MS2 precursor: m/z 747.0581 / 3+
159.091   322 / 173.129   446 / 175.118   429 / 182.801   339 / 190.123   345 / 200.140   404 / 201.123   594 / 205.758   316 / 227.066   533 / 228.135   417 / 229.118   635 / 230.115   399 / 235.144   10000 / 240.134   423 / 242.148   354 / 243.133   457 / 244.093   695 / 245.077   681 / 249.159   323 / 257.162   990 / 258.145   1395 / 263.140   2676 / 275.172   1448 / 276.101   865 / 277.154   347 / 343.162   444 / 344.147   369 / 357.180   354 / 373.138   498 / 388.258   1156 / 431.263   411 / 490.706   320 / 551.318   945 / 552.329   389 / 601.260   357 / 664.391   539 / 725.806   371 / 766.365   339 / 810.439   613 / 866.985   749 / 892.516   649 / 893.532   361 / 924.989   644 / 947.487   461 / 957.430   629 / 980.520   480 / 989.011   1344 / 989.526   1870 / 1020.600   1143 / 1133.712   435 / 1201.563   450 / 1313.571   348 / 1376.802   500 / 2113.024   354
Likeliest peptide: YVEDINEENIKDILYIQK (confidence 0.99)
Formula: C101H159N23O34
Calculated mass: 2238.1420 Da
Mass error: +4.7 ppm
Matched intensity: 71%
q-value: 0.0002
Observed mass: 2238.152 Da
Residues the ladder does not order: Y1-V2, E3-D4, N6-E7, E8-N9, D12-I13, Q17-K18
Explained peaks: 275.172 [y2], 388.258 [y3], 551.318 [y4], 664.391 [y5], 892.516 [y7], 1020.600 [y8], 1133.712 [y9], 1376.802 [y11], 810.439 [y13^2], 866.985 [y14^2], 989.011 [y16^2], 263.140 [b2], 257.162 [y2-H2O], 258.145 [y2-NH3], 235.144 [a2], 200.140 [internal IN-CO], 201.123 [internal VE-CO], 227.066 [internal ED-H2O], 228.135 [internal IN], 229.118 [internal VE], 244.093 [internal NE], 245.077 [internal ED], 249.159 [internal LY-CO], 277.154 [internal LY], 343.162 [internal DIN], 344.147 [internal VED], 357.180 [internal INE], 373.138 [internal NEE]

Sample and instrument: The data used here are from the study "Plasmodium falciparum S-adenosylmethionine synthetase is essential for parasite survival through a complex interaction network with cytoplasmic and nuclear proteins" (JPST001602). Peptides were generated by digestion with trypsin. Precursors were fragmented using HCD.